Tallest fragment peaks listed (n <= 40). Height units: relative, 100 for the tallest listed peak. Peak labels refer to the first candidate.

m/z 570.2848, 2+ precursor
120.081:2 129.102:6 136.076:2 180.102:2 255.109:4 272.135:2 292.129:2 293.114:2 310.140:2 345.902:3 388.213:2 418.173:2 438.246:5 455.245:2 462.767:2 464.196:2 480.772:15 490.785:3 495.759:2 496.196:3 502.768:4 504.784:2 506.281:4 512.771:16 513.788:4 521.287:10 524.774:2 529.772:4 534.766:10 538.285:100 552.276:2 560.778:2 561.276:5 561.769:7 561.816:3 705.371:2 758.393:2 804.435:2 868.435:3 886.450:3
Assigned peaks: y6 705.371; y7 +Y 868.435; y8++ +R 512.771; b2 +DR 272.135; b6++ 388.213; y7-CH4SO 804.435; y8-CH4SO++ 480.772; b2-NH3 255.109; b3-NH3 418.173; b6-NH3 758.393; b7-NH3 886.450; p-CH4SO++ 538.285; p-H2O++ 561.276; p-NH3++ 561.769; immonium Y 136.076
Interpretation: DRYLARQM(ox)A
Chance of being right: 0.99
PTMs: oxidation on M8; Explained intensity: 67%; Bond coverage: 4 of 8; Observed mass: 1138.555 Da; Order not shown by the fragments: L4-R6, Q7-A9

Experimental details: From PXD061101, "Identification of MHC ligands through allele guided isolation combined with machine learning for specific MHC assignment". The origin of the sample is Homo sapiens. Recorded for this sample: strain: LP-1; material: cell line MHC class I immunopeptides; extract: 35% acetonitrile C18 elution. Digestion enzyme: none used. Which instrument and fragmentation? Q Exactive and HCD.